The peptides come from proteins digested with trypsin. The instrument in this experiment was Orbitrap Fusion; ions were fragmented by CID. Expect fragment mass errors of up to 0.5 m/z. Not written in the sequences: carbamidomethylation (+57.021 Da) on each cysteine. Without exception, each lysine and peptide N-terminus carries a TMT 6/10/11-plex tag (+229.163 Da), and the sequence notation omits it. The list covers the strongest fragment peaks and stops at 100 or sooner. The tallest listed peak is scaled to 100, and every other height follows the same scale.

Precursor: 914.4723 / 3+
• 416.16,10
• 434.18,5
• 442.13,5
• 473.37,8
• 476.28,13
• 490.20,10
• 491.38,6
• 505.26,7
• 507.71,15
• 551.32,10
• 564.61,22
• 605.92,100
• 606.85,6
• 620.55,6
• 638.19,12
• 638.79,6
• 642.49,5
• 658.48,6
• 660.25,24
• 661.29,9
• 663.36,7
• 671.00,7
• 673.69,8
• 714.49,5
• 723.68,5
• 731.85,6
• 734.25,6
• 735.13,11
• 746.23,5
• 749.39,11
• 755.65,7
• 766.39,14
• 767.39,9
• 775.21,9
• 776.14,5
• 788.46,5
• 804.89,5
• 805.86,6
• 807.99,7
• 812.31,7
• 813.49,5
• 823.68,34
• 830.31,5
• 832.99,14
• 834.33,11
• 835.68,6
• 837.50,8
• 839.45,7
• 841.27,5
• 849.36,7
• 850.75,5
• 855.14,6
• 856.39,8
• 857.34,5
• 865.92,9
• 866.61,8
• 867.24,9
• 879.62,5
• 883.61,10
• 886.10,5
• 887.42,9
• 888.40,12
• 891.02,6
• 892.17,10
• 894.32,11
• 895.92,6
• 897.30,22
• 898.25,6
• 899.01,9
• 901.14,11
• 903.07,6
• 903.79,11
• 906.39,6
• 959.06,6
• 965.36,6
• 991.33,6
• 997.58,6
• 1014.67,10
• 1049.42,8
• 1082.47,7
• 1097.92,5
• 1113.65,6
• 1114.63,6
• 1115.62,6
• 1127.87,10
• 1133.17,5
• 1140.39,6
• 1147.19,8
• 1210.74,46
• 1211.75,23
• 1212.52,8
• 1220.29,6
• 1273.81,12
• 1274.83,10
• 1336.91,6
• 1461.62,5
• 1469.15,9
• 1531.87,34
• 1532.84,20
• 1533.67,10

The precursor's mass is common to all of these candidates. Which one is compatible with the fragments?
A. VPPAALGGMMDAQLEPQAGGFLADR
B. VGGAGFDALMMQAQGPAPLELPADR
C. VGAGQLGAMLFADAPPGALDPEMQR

It's C: VGAGQLGAMLFADAPPGALDPEMQR. Matched fragment ions of the b and y series: 5 for A, 5 for B and 20 for C.

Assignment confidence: 0.99
Interpreted peaks:
434.18	y3
660.25	y5
775.21	y6
888.40	y7
1113.65	y10
1210.74	y11
605.92	y11++
807.99	y15++
642.49	b5
755.65	b6
883.61	b8
1014.67	b9
1127.87	b10
564.61	b10++
1531.87	b14
766.39	b14++
892.17	b17++
1220.29	b23++
866.61	b8-NH3
997.58	b9-NH3
661.29	y5 iso1
776.14	y6 iso1
1211.75	y11 iso1
1532.84	b14 iso1